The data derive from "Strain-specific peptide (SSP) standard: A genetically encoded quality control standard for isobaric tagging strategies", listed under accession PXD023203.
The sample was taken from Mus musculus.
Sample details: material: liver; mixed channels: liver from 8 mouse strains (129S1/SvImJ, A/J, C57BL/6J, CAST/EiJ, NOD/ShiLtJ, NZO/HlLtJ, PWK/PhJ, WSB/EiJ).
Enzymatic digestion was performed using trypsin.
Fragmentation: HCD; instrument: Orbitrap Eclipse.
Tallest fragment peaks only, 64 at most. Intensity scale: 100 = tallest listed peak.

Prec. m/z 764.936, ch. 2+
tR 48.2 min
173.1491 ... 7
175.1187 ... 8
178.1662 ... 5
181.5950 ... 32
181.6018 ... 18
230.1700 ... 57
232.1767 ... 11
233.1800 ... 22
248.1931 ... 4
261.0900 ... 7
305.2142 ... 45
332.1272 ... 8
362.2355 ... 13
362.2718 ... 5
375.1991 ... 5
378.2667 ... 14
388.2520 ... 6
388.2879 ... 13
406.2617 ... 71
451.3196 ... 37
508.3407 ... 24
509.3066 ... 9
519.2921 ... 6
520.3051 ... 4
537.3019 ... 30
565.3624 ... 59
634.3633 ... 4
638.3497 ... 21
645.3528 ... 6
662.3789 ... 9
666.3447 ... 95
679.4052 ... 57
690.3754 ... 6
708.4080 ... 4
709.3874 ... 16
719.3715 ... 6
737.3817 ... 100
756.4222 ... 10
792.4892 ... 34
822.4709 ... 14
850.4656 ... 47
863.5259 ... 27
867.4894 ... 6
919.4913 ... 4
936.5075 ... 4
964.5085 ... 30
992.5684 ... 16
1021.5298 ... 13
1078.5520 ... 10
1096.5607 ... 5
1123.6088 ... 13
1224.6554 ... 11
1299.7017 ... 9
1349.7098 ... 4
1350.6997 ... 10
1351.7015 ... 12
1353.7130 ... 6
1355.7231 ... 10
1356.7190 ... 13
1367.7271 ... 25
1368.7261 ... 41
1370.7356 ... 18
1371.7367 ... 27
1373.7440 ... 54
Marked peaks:
451.3196 y1 +K[TMTpro]
508.3407 y2 +G
565.3624 y3 +G
679.4052 y4 +N
792.4892 y5 +L
863.5259 y6 +A
992.5684 y7 +E
1123.6088 y8 +M
406.2617 b1 +[TMTpro]-T
537.3019 b2 +M
666.3447 b3 +E
737.3817 b4 +A
850.4656 b5 +L
964.5085 b6 +N
1021.5298 b7 +G
1078.5520 b8 +G
662.3789 y4-NH3
519.2921 b2-H2O
719.3715 b4-H2O
378.2667 a1
509.3066 a2
638.3497 a3
709.3874 a4
822.4709 a5
936.5075 a6
756.4222 precursor-NH3 2+
261.0900 internal ME
332.1272 internal MEA
305.2142 cleaved tag
First choice: [TMTpro]-TMEALNGGK[TMTpro]
Certainty: secure, 99%
Modifications: a TMTpro tag on the N-terminus and a TMTpro tag on K9
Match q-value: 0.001
Source protein: Aldehyde dehydrogenase 1A1 (Aldh1a1, P24549)
Measured neutral mass: 1527.857 Da
Cleavage: one end was not made by the enzyme